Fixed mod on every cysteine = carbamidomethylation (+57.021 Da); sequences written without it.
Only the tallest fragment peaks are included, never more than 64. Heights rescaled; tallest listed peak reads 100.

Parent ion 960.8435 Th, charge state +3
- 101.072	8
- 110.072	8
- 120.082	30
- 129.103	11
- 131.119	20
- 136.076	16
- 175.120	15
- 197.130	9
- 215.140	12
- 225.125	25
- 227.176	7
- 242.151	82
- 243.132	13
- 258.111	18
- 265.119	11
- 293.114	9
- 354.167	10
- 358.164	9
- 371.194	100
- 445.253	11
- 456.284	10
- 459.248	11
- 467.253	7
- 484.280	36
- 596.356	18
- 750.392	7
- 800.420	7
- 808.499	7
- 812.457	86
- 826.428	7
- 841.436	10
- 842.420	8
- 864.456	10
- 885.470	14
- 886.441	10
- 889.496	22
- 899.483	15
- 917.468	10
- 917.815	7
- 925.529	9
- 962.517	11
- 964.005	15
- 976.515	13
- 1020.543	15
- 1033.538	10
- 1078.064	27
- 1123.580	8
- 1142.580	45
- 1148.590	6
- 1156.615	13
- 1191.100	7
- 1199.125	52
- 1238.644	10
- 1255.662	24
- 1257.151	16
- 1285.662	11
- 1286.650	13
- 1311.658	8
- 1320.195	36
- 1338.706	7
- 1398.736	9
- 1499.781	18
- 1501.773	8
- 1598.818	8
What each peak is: Imm-Q = 101.07 | Imm-H = 110.07 | Imm-F = 120.08 | y(1) = 175.12 | internal TL-H2O = 197.13 | internal TL = 215.14 | b(2)-NH3 = 225.13 | internal II = 227.18 | b(2) = 242.15 | internal QE = 258.11 | b(3)-NH3 = 354.17 | internal IED = 358.16 | b(3) = 371.19 | a(4) = 456.28 | y(3) = 459.25 | b(4)-NH3 = 467.25 | b(4) = 484.28 | y(12)++ = 750.39 | y(6) = 812.46 | b(7) = 841.44 | y(15)++ = 899.48 | y(7) = 925.53 | y(16)++ = 964.01 | y(17)++ = 1020.54 | y(18)++ = 1078.06 | y(19)++ = 1142.58 | y(9) = 1156.62 | y(20)++ = 1199.13 | y(21)++ = 1255.66 | y(10) = 1285.66 | y(22)-NH3++ = 1311.66 | y(22)++ = 1320.20 | y(11) = 1398.74 | y(12) = 1499.78
Assignment: IQEIIEDLEAQVTLECAIPQKFHR
How sure: high
Monoisotopic mass: 2879.4851 Da; Precursor error: +8.2 ppm; Share of listed intensity explained: 71%; Bonds covered: 16 of 23

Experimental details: The material is from Homo sapiens. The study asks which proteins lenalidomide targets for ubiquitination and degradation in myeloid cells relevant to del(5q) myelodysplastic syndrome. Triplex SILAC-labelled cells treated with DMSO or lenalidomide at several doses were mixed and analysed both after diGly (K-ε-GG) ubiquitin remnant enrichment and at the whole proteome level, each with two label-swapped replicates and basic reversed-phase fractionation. The digest was prepared with trypsin. MS/MS fragmentation: HCD.